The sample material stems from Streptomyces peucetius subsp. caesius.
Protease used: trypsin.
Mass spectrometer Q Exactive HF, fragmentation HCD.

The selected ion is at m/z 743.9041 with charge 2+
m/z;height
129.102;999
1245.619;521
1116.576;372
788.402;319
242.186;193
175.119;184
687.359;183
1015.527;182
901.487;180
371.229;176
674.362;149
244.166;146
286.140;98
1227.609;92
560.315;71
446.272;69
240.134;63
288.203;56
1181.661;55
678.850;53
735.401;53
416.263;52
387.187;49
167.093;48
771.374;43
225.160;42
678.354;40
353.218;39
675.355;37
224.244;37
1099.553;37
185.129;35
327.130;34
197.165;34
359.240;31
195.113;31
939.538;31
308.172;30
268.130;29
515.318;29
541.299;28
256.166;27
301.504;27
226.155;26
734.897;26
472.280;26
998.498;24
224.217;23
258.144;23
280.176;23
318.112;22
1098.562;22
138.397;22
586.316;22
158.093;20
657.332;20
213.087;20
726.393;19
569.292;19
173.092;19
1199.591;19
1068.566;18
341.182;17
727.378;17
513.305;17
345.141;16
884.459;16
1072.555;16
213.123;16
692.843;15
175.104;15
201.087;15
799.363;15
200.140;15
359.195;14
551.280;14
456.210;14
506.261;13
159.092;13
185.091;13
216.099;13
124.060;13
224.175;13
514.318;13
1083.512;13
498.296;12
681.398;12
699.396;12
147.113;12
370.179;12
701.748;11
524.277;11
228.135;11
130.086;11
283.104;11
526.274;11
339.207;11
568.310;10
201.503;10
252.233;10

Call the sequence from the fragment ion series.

The precursor ion at m/z 743.9041 carries charge 2+, so its neutral mass is 1485.794 Da.

y series, reading in from the C-terminus, initial value water plus a proton (19.018):
y1 175.119: +156.101 = R
y2 288.203: +113.084 = L/I
y3 359.240: +71.037 = A
y4 446.272: +87.032 = S
y5 560.315: +114.043 = N
y6 674.362: +114.047 = N
y7 788.402: +114.040 = N
y8 901.487: +113.085 = L/I
y9 1015.527: +114.040 = N
y10 1116.576: +101.049 = T
y11 1245.619: +129.043 = E
How far from the last y ion to MH+? 241.18 = tentatively K + L/I, order unknown

Starting from a proton (1.007), the b series reads from the N-terminus:
b2 242.186: +241.179 = tentatively K + L/I, order unknown
b3 371.229: +129.043 = E
b4 472.280: +101.051 = T
b5 586.316: +114.036 = N
b? 1199.591: +613.275 = a gap, not read here
Subtract the last b ion from the whole peptide (MH+, less water): 269.20 = tentatively L/I + R, order unknown

These steps get as far as [241.179]ETNLNNNSALR, leaving the gaps open. L = Leu or Ile.

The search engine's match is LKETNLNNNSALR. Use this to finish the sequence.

The gap of 241.179 is LK, calculated 241.179.
The whole peptide comes to 1485.790 Da, against 1485.794 measured.

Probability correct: 99%
Peak labels: 1245.619 = y11, 1116.576 = y10, 788.402 = y7, 242.186 = b2, 175.119 = y1, 687.359 = y12²⁺, 1015.527 = y9, 901.487 = y8, 371.229 = b3, 674.362 = y6, 1227.609 = y11-H2O, 560.315 = y5, 446.272 = y4, 240.134 = internal KE-H2O, 288.203 = y2, 678.850 = y12-NH3²⁺, 771.374 = y7-NH3, 225.160 = b2-NH3, 678.354 = y12-H2O²⁺, 353.218 = b3-H2O, 1099.553 = y10-NH3, 185.129 = internal AL, 327.130 = internal ETN-H2O, 359.240 = y3, 734.897 = precursor-H2O²⁺, 472.280 = b4, 998.498 = y9-NH3, 258.144 = internal KE, 1098.562 = y10-H2O, 586.316 = b5, 158.093 = y1-NH3, 657.332 = y6-NH3, 569.292 = b5-NH3, 1199.591 = b11, 341.182 = internal KET-H2O, 345.141 = internal ETN, 884.459 = y8-NH3, 200.140 = internal NL-CO, 359.195 = internal KET, 216.099 = internal TN, 224.175 = b2-H2O, 681.398 = b6-H2O, 228.135 = internal NL, 568.310 = b5-H2O